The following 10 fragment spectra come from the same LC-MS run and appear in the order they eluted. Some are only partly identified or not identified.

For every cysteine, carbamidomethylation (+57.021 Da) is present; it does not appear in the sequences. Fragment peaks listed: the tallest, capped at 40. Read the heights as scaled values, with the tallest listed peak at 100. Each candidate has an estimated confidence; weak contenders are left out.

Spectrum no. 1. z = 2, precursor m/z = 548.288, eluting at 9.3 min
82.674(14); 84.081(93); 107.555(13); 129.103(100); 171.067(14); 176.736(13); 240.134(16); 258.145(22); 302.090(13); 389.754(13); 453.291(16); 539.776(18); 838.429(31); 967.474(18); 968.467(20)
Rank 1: KEAESFKEK (prob. 90%)
Formula: C48H78N12O17; Theoretical neutral mass: 1094.5608 Da; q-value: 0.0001
Ions assigned: 838.429 is y7 | 967.474 is y8 | 258.145 is b2 | 129.103 is y1-H2O | 240.134 is b2-H2O | 539.776 is prec-NH3^2+ | 84.081 is immonium K-NH3

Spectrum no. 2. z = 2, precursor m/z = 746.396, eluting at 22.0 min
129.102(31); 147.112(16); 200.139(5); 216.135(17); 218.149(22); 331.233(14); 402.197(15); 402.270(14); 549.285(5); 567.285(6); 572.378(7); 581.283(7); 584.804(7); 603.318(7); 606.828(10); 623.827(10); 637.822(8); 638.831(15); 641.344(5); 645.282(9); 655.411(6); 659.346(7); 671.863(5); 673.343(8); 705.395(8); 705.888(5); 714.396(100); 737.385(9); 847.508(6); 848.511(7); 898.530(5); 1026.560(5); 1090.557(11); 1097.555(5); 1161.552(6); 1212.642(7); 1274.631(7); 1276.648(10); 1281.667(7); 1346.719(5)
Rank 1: SKADQDKM(ox)GIALAK (prob. 99%)
Formula: C62H110N18O22S; Theoretical neutral mass: 1490.7763 Da; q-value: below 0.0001
Ions assigned: 147.112 is y1 | 218.149 is y2 | 331.233 is y3 | 402.270 is y4 | 572.378 is y6 | 847.508 is y8 | 603.318 is y11^2+ | 1276.648 is y12 | 638.831 is y12^2+ | 216.135 is b2 | 402.197 is b4 | 645.282 is b6 | 1161.552 is b11 | 581.283 is b11^2+ | 1274.631 is b12 | 637.822 is b12^2+ | 673.343 is b13^2+ | 129.102 is y1-H2O | 200.139 is y2-H2O | 655.411 is y7-CH4SO | 898.530 is y9-CH4SO | 606.828 is y12-CH4SO^2+ | 1097.555 is b11-CH4SO | 714.396 is prec-CH4SO^2+ | 737.385 is prec-H2O^2+

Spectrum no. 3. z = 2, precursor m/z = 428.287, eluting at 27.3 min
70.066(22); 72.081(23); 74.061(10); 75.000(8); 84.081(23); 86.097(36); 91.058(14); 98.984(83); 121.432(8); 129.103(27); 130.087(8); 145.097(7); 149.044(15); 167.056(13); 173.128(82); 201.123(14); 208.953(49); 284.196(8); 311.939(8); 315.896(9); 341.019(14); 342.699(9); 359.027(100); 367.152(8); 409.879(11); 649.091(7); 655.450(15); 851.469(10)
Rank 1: TVGIIKPK (prob. 60%)
Ions assigned: 655.450 is y6 | 201.123 is b2 | 129.103 is y1-H2O | 130.087 is y1-NH3 | 74.061 is a1 | 173.128 is a2 | 284.196 is GII internal | 70.066 is immonium P | 72.081 is immonium V | 84.081 is immonium K-NH3 | 86.097 is immonium L/I

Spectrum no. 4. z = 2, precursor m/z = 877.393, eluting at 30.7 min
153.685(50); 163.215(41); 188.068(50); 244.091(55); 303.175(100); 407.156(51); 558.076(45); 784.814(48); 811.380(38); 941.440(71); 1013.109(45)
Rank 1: DQYYDKGHTEVDGAR (prob. 90%)
Formula: C74H108N22O28; Theoretical neutral mass: 1752.7703 Da; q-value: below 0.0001
Ions assigned: 303.175 is y3 | 941.440 is y9 | 244.091 is b2 | 407.156 is b3 | 811.380 is y14-NH3^2+

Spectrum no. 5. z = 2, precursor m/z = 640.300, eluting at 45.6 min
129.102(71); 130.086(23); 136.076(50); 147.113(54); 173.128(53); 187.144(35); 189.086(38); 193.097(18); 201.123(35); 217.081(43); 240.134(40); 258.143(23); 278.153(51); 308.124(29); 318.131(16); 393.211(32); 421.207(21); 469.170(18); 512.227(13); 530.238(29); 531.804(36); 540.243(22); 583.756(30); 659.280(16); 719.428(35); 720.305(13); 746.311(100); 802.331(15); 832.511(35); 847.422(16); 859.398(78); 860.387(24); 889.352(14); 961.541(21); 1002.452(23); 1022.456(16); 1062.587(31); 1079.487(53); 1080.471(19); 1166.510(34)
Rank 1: LSGYLSEHDMK (prob. 99%)
Formula: C55H86N14O19S; Theoretical neutral mass: 1278.5914 Da; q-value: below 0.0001
Ions assigned: 147.113 is y1 | 278.153 is y2 | 530.238 is y4 | 659.280 is y5 | 746.311 is y6 | 859.398 is y7 | 1022.456 is y8 | 1079.487 is y9 | 540.243 is y9^2+ | 1166.510 is y10 | 583.756 is y10^2+ | 201.123 is b2 | 258.143 is b3 | 421.207 is b4 | 1002.452 is b9 | 129.102 is y1-H2O | 130.086 is y1-NH3 | 512.227 is y4-H2O | 240.134 is b3-H2O | 173.128 is a2 | 393.211 is a4 | 189.086 is SE-CO internal | 217.081 is SE internal | 308.124 is SGY internal | 136.076 is immonium Y

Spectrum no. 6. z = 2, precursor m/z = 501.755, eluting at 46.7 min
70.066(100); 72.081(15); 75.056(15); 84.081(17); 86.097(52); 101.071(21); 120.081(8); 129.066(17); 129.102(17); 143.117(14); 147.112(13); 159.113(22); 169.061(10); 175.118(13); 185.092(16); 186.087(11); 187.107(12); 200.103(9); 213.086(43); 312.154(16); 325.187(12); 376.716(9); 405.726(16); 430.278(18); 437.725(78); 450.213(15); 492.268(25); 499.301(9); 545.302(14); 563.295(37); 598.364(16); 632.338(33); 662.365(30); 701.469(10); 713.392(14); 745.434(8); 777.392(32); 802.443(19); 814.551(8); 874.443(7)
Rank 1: GAPDVLM(ox)QR (prob. 99%)
Formula: C41H71N13O14S; Theoretical neutral mass: 1001.4964 Da; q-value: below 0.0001
Ions assigned: 175.118 is y1 | 450.213 is y3 | 563.295 is y4 | 662.365 is y5 | 777.392 is y6 | 874.443 is y7 | 437.725 is y7^2+ | 129.066 is b2 | 499.301 is y4-CH4SO | 598.364 is y5-CH4SO | 713.392 is y6-CH4SO | 405.726 is y7-CH4SO^2+ | 101.071 is a2 | 185.092 is PD-CO internal | 213.086 is PD internal | 312.154 is PDV internal | 70.066 is immonium P | 72.081 is immonium V | 86.097 is immonium L/I

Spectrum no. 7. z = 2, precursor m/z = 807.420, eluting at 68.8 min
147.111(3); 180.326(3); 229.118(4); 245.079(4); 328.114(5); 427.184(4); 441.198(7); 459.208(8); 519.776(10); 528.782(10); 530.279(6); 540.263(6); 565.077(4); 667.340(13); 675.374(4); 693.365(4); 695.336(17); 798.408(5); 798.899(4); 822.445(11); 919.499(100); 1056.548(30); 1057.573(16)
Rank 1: LDETVHPFATTINR (prob. 90%)
Formula: C71H112N20O23; Theoretical neutral mass: 1612.8209 Da; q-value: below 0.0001
Ions assigned: 675.374 is y6 | 822.445 is y7 | 919.499 is y8 | 1056.548 is y9 | 528.782 is y9^2+ | 693.365 is y12^2+ | 229.118 is b2 | 459.208 is b4 | 695.336 is b6 | 519.776 is y9-H2O^2+ | 441.198 is b4-H2O | 540.263 is b5-H2O | 667.340 is a6 | 798.408 is prec-H2O^2+ | 798.899 is prec-NH3^2+ | 245.079 is DE internal

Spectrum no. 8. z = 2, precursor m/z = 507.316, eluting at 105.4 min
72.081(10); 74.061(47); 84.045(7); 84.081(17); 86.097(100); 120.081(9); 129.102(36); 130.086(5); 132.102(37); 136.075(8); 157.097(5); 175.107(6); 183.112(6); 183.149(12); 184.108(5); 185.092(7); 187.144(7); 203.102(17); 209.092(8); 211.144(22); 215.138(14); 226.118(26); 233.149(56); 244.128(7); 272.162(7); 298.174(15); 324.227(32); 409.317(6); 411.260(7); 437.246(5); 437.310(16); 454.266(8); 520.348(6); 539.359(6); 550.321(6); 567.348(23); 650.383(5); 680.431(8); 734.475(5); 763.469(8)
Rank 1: DKPIILTTL (prob. 98%)
Formula: C47H84N10O14; Theoretical neutral mass: 1012.6168 Da; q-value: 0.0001
Ions assigned: 132.102 is y1 | 233.149 is y2 | 244.128 is b2 | 454.266 is b4 | 567.348 is b5 | 680.431 is b6 | 215.138 is y2-H2O | 226.118 is b2-H2O | 550.321 is b5-NH3 | 763.469 is b7-H2O | 175.107 is TT-CO internal | 183.149 is PI-CO internal | 185.092 is TT-H2O internal | 203.102 is TT internal | 211.144 is PI internal | 324.227 is PII internal | 437.310 is PIIL internal | 74.061 is immonium T | 84.081 is immonium K-NH3 | 86.097 is immonium L/I

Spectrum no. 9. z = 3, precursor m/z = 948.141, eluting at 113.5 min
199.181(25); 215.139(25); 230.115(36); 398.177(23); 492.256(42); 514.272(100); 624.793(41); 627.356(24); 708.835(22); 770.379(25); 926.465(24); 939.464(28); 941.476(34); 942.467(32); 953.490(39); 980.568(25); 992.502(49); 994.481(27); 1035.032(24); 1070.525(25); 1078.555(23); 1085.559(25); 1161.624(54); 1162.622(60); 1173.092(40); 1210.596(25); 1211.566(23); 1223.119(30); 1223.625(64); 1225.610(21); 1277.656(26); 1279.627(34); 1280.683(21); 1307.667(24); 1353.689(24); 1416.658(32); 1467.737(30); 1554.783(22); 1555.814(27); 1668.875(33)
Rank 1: NPWTSTSILFDIEKEQYYIPNQR (prob. 90%)
Formula: C130H192N32O40; Theoretical neutral mass: 2841.3974 Da; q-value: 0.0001
Ions assigned: 514.272 is y4 | 627.356 is y5 | 953.490 is y7 | 1210.596 is y9 | 1467.737 is y11 | 1035.032 is y16^2+ | 1078.555 is y17^2+ | 1223.119 is y20^2+ | 398.177 is b3 | 1307.667 is y21-NH3^2+ | 942.467 is prec-NH3^3+ | 1223.625 is y20^2+ iso1

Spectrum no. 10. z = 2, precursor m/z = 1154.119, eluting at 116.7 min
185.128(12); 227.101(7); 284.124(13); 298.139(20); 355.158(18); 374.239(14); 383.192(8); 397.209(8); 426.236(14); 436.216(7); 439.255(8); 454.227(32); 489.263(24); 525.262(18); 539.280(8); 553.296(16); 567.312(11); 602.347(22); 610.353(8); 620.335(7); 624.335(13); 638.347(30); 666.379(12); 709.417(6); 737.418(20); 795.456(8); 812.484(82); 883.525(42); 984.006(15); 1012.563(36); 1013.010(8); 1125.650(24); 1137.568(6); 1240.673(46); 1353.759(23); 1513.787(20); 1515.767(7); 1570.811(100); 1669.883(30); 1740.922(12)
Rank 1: IAVGPEAVGCIDIEAPIIDNLK (prob. 99%)
Formula: C102H171N25O33S; Theoretical neutral mass: 2306.2192 Da; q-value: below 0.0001
Ions assigned: 374.239 is y3 | 489.263 is y4 | 602.347 is y5 | 812.484 is y7 | 883.525 is y8 | 1012.563 is y9 | 1125.650 is y10 | 1240.673 is y11 | 1353.759 is y12 | 1513.787 is y13 | 1570.811 is y14 | 1669.883 is y15 | 1740.922 is y16 | 984.006 is y18^2+ | 185.128 is b2 | 567.312 is b6 | 638.347 is b7 | 737.418 is b8 | 795.456 is y7-NH3 | 620.335 is b7-H2O | 610.353 is a7 | 227.101 is PE internal | 284.124 is GPE internal | 298.139 is PEA internal | 355.158 is GPEA internal | 383.192 is VGPE internal | 397.209 is PEAV internal | 439.255 is PIID internal | 454.227 is PEAVG internal | 553.296 is PIIDN internal | 666.379 is PIIDNL internal

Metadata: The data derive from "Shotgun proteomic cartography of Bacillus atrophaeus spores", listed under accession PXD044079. Species: Bacillus atrophaeus ATCC 9372. The digesting enzyme was trypsin. Instrument for these spectra: Q Exactive HF.